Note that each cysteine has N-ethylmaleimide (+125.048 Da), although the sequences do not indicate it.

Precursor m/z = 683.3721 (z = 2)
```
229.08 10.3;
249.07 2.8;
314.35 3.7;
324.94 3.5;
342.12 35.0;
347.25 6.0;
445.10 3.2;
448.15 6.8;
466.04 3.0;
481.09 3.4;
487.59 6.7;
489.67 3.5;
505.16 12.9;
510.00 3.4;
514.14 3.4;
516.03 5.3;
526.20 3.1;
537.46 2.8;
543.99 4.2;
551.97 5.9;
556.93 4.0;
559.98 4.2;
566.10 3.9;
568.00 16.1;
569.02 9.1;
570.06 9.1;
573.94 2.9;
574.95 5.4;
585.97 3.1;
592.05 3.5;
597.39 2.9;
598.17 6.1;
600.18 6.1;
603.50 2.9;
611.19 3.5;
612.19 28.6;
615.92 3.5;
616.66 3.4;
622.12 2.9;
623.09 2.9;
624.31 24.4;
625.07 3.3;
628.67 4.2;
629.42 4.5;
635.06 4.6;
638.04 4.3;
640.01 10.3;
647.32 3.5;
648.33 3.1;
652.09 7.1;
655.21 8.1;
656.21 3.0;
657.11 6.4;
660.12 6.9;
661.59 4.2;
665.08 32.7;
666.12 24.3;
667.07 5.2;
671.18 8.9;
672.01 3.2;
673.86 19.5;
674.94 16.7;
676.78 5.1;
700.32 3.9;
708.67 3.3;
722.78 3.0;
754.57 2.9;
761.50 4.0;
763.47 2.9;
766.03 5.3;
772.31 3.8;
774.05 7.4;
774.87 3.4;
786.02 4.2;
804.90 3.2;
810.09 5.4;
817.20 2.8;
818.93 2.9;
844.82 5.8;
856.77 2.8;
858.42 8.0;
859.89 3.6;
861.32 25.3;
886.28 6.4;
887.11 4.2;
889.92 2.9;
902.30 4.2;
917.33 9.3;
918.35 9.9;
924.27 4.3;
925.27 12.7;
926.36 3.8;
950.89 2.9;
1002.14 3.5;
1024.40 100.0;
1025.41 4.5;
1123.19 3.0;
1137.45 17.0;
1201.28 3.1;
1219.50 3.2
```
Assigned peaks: y9+ at 1024.40; b3+ at 342.12; y8+ at 861.32; y10+ at 1137.45; b4+ at 505.16; b2+ at 229.08; b8+ at 918.35; y4+ at 448.15; y9+ isotope at 1025.41; b5+ at 592.05; b3-NH3+ at 324.94; b11+ at 1219.50
Interpretation: NNIYSVNITSIK (almost certain)
Modified residues: none
Molecular formula: C60H100N16O20
Calculated monoisotopic mass: 1364.7300 Da
Mass error: -0.2 ppm
Precursor neutral mass: 1364.730 Da

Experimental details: Proteins were cut into peptides with trypsin. Fragment spectra were generated by CID and measured on Orbitrap Fusion Lumos. Fragment m/z values are accurate only to about 0.5.